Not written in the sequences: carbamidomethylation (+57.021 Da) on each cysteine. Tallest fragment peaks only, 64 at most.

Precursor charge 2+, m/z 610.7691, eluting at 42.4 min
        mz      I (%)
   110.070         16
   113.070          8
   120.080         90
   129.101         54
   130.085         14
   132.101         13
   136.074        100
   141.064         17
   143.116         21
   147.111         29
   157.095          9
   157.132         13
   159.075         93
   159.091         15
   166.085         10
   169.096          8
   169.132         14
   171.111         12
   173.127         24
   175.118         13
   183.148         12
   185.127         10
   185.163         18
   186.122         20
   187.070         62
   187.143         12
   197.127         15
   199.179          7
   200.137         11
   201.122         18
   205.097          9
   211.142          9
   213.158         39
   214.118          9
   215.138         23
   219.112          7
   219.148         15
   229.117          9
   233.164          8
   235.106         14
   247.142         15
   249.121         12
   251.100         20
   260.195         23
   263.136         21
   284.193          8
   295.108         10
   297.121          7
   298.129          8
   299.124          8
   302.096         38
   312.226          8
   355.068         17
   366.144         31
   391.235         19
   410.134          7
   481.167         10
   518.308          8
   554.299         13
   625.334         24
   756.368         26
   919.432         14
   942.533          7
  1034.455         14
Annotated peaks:
147.11 → y1 +K
260.20 → y2 +L
391.24 → y3 +M
554.30 → y4 +Y
625.33 → y5 +A
756.37 → y6 +M
919.43 → y7 +Y
1034.46 → y8 +D
187.07 → b2 +DA
302.10 → b3 +D
129.10 → y1-H2O
130.09 → y1-NH3
159.08 → a2
366.14 → internal-YMA
410.13 → internal-DYM
481.17 → internal-ADYM
136.07 → Imm-Y
Possible peptides:
  DADYMAYMLK - 0.99
Modifications: none | Formula: C54H81N11O17S2 | Theoretical neutral mass: 1219.5253 Da | Error: -1.4 ppm | Backbone bonds with an ion: 8 of 9 | Precursor neutral mass: 1219.524 Da | Cleavage: one end was not made by the enzyme

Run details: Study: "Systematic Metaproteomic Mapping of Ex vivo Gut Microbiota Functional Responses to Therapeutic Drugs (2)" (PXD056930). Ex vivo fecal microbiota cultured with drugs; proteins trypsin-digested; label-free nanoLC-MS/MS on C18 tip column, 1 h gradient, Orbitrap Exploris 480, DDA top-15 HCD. The sample: organism: human gut metagenome; material: feces (ex vivo cultured gut microbiota). The digesting enzyme was trypsin. Instrument and fragmentation method: Orbitrap Exploris 480, HCD.